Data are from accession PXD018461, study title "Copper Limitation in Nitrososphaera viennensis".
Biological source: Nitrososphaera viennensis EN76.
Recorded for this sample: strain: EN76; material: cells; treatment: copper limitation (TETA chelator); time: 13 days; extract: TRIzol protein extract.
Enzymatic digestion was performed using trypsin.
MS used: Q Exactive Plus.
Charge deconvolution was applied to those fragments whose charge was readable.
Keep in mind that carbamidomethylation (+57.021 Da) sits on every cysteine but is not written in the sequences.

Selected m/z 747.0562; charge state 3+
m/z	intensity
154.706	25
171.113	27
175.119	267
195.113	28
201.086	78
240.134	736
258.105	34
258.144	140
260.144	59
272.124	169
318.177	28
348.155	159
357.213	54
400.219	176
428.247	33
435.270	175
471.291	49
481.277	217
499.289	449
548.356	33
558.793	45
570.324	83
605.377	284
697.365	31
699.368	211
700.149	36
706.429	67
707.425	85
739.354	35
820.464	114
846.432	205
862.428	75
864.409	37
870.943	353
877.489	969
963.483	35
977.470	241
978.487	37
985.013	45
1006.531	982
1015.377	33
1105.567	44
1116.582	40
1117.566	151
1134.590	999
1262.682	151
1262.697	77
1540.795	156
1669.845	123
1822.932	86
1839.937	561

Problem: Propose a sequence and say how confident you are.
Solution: AAEKVAEFMKQEGNTGLFLR - 0.99

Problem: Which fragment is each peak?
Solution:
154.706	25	n/a
171.113	27	internal VA
175.119	267	y1+
195.113	28	n/a
201.086	78	internal AE
240.134	736	internal EK-H2O
258.105	34	n/a
258.144	140	internal EK
260.144	59	internal MK
272.124	169	b3+
318.177	28	n/a
348.155	159	internal AEF
357.213	54	internal EKV
400.219	176	b4+
428.247	33	internal AEKV
435.270	175	y3+
471.291	49	a5+
481.277	217	b5-H2O+
499.289	449	b5+
548.356	33	y4+
558.793	45	y10-H2O++
570.324	83	b6+
605.377	284	y5+
697.365	31	y12++
699.368	211	b7+
700.149	36	n/a
706.429	67	y6+
707.425	85	n/a
739.354	35	n/a
820.464	114	y7+
846.432	205	b8+
862.428	75	y15-NH3++
864.409	37	n/a
870.943	353	y15++
877.489	969	y8+
963.483	35	n/a
977.470	241	b9+
978.487	37	n/a
985.013	45	n/a
1006.531	982	y9+
1015.377	33	n/a
1105.567	44	b10+
1116.582	40	y10-H2O+
1117.566	151	y10-NH3+
1134.590	999	y10+
1262.682	151	y11+
1262.697	77	n/a
1540.795	156	y13+
1669.845	123	y14+
1822.932	86	y16-NH3+
1839.937	561	y16+